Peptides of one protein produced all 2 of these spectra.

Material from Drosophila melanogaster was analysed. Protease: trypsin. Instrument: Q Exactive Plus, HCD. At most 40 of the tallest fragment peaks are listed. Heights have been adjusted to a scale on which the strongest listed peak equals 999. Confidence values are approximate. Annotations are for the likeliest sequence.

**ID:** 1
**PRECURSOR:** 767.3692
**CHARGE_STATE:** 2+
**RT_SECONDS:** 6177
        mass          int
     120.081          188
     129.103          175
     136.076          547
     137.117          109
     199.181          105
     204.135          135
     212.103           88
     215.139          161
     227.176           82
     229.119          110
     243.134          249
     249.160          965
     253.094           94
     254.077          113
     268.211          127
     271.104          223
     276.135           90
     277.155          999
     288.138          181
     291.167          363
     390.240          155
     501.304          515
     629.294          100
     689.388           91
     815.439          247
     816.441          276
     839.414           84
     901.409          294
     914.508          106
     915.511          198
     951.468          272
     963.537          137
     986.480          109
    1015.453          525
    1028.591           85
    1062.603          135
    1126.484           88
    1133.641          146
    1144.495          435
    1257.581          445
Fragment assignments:
b2: 277.155
a2: 249.160
imm(Y): 136.076
y9: 1015.453
y5: 501.304
y11: 1257.581
y10: 1144.495
y3: 291.167
y8: 901.409
int(LE): 243.134
y1-H2O: 129.103
int(LE-CO): 215.139
b3: 390.240
y2: 204.135
int(LL-CO): 199.181
y11++: 629.294
y10-H2O: 1126.484
int(LL): 227.176
Possible sequences:
1) YLLENGC[Nethylmaleimide]DPISGK - 0.99

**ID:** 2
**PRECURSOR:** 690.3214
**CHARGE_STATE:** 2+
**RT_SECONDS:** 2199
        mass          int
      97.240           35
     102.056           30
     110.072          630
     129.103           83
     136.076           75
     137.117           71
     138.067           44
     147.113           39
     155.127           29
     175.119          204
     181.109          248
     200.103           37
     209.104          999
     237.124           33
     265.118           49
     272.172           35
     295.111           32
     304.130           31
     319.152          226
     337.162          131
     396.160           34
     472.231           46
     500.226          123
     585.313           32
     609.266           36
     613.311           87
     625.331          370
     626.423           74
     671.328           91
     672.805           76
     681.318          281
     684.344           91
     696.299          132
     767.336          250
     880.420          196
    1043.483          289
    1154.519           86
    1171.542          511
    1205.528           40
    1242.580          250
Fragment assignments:
b2: 209.104
imm(H): 110.072
y10: 1171.542
y9: 1043.483
prec-H2O++: 681.318
y7: 767.336
y11: 1242.580
a2: 181.109
b3-H2O: 319.152
y1: 175.119
y8: 880.420
y6: 696.299
b3: 337.162
b4: 500.226
b6: 684.344
b5: 613.311
y10-NH3: 1154.519
imm(Y): 136.076
a4: 472.231
b11: 1205.528
int(AQ): 200.103
y5: 609.266
a5: 585.313
Possible sequences:
1) HAQYLASTSMDR - 0.99

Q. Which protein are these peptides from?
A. Pre-mRNA-processing factor 19 (Prp19, Q7KLW9).

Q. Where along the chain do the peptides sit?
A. YLLENGCDPISGK (33-45), HAQYLASTSMDR (486-497).

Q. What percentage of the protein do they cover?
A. Coverage: 25 of 505 residues, 5%.